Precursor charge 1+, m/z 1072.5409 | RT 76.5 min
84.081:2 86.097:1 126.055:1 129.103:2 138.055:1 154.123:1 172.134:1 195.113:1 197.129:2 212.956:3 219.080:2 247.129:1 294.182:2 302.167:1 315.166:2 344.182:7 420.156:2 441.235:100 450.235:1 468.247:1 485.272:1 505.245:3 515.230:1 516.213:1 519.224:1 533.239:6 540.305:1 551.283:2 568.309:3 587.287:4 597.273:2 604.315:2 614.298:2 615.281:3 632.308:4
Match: AM[Oxidation]SNLVPPVE (confidence 0.99)
Mods: oxidation on M2
Error: +6.1 ppm
Matched intensity: 86%
From protein: Guanine nucleotide-binding protein G(s) subunit alpha isoforms short (GNAS, P63092)
Protein's organism: Homo sapiens
Interpreted peaks: imm. L/I (86.097) | int(PP) (195.113) | int(VP) (197.129) | b2 (219.080) | y2 (247.129) | int(VPP) (294.182) | int(SNL) (315.166) | y3 (344.182) | b4 (420.156) | y4 (441.235) | a5 (505.245) | b5-H2O (515.230) | b5-NH3 (516.213) | b5 (533.239) | y5 (540.305) | b6-CH4SO (568.309) | a6 (604.315) | b6-H2O (614.298) | b6-NH3 (615.281) | b6 (632.308)

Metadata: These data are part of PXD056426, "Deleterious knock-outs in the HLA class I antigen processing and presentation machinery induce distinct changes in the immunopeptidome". Organism of origin: Homo sapiens. Sample conditions: strain: HAP1; material: cultured cells; extract: HLA class I immunopeptides (W6/32 immunoprecipitation). Undigested sample; no protease applied. Measured on Q Exactive HF (HCD).